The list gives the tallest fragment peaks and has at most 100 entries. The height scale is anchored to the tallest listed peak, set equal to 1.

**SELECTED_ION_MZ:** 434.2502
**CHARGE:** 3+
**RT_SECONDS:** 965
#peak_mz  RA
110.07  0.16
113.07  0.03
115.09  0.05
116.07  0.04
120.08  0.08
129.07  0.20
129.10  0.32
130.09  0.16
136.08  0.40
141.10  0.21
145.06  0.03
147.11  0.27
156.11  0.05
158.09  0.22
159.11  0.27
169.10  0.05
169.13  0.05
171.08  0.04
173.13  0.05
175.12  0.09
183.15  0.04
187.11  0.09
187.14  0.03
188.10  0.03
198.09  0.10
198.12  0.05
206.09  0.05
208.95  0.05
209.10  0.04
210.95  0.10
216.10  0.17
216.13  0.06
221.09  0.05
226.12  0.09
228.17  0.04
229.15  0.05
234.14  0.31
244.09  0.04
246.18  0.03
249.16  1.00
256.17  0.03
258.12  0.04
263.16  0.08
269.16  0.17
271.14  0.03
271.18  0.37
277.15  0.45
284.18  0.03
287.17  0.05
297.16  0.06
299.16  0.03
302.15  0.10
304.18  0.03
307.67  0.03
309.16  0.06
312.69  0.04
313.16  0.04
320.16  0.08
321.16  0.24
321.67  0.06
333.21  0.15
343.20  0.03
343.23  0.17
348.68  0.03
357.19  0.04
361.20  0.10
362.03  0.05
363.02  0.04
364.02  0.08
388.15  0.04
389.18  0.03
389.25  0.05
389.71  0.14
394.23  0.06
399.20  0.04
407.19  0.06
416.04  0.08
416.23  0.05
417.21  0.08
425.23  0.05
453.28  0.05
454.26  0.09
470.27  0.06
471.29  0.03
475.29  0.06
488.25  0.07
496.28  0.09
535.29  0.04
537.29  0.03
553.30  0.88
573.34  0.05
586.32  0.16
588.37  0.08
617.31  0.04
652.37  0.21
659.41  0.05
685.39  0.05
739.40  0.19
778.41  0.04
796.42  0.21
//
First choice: KVYNHAIAGTVK, 90%
Molecular formula: C59H97N17O16
Precursor error: -0.9 ppm
Share of listed intensity explained: 17%
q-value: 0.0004
Protein's organism: Phaffia rhodozyma
Measured neutral mass: 1299.729 Da
Order not fixed by the main ion series: K1-V2, Y3-H5, A8-T10
Identified fragments: y1 +K at 147.11 | y2 +V at 246.18 | y5 +AGT at 475.29 | y6 +I at 588.37 | y7 +A at 659.41 | y10(2+) +YNH at 537.29 | b2 +KV at 228.17 | b5(2+) +YNH at 321.67 | b6(2+) +A at 357.19 | y1-18 at 129.10 | y1-17 at 130.09 | y2-17 at 229.15 | b4-17 at 488.25 | b5-17(2+) at 313.16 | b6-17(2+) at 348.68 | immonium H at 110.07 | immonium Y at 136.08
Likely co-fragmented peptide: AGSVGYVSK (2+, m/z 434.23): b2 at 129.07 | b3 at 216.10 | y2 at 234.14 | y3 at 333.21 | y4 at 496.28 | y5 at 553.30 | y6 at 652.37 | y7 at 739.40 | y8 at 796.42

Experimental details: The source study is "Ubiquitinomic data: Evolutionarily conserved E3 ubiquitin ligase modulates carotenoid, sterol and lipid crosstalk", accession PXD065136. The biological material was derived from Phaffia rhodozyma. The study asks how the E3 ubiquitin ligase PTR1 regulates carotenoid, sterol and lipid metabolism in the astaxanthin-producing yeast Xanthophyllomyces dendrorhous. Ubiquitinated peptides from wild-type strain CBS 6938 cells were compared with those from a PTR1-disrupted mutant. The sample: strain: CBS 6938; material: cells; time: 12 h culture; extract: K-ε-GG ubiquitin remnant peptide enrichment. Proteins were cut into peptides with trypsin. Which instrument and fragmentation? Q Exactive HF-X and HCD.